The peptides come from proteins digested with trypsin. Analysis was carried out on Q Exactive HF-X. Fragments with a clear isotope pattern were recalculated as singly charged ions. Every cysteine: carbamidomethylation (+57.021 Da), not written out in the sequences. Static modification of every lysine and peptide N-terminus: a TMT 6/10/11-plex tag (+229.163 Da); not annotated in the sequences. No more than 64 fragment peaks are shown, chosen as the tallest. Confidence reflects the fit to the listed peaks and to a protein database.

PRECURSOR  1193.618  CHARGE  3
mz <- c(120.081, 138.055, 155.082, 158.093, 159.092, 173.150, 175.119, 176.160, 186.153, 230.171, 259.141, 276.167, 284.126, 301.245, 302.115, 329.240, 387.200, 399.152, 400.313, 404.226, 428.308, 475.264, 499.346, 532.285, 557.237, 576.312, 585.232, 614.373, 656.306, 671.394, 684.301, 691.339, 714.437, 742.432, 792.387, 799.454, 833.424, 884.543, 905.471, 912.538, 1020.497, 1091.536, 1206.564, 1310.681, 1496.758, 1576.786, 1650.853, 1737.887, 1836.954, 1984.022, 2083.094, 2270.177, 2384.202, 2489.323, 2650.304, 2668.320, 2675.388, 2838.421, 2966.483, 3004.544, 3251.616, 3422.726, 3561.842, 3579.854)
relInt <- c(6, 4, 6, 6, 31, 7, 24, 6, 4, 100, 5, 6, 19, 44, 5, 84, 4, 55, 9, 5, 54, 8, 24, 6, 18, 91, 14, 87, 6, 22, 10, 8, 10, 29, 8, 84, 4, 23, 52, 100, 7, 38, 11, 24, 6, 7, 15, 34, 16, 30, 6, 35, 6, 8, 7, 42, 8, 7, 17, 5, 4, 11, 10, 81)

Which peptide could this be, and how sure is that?
VVADGAGLPGEDWVFVSSKDADLTDTAQTR, probability 99%

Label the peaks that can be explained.
b8: 912.538
intact tag: 230.171
y5: 576.312
b4: 614.373
b1: 329.240
b7: 799.454
internal-PGED: 399.152
b2: 428.308
y8: 905.471
a1: 301.245
y10: 1091.536
y14: 1737.887
imm W: 159.092
y16: 1984.022
b6: 742.432
b3: 499.346
y1: 175.119
b12: 1310.681
a8: 884.543
b5: 671.394
internal-PGE: 284.126
y15: 1836.954
y13: 1650.853
internal-PGEDW: 585.232
y11: 1206.564
internal-PGEDWV: 684.301
a6: 714.437
a2: 400.313
y4: 475.264
y7: 792.387
y6: 691.339
y22-NH3: 2650.304
y9: 1020.497
y2: 276.167
internal-PG: 155.082
y17: 2083.094
y19: 2384.202
y1-NH3: 158.093
imm F: 120.081
b13: 1496.758
internal-DW: 302.115
y2-NH3: 259.141
y3: 404.226
y3-NH3: 387.200

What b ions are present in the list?
b1, b2, b3, b4, b5, b6, b7, b8, b12 and b13.

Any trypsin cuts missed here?
Total missed: 1 (after K19).

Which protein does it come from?
GDP-L-fucose synthase (GFUS, Q13630), residues 26 to 55.